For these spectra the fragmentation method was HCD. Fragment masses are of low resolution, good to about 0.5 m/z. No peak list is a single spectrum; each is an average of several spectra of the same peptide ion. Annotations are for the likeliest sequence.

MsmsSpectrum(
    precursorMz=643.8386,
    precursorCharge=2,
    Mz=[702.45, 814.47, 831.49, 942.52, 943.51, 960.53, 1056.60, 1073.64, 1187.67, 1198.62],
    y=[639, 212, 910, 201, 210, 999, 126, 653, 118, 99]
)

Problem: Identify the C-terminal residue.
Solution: Lysine (K)

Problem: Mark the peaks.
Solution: 702.45 -> y6; 831.49 -> y7 +E; 960.53 -> y8 +E; 1073.64 -> y9 +L; 1187.67 -> y10 +N; 814.47 -> y7-NH3; 942.52 -> y8-H2O; 943.51 -> y8-NH3; 1056.60 -> y9-NH3

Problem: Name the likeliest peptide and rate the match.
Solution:
1. VNLEEAQNNKK [firm]

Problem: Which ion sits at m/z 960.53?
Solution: The ion y8 accounts for m/z 960.53: the last 8 residues (EEAQNNKK), charge 1+.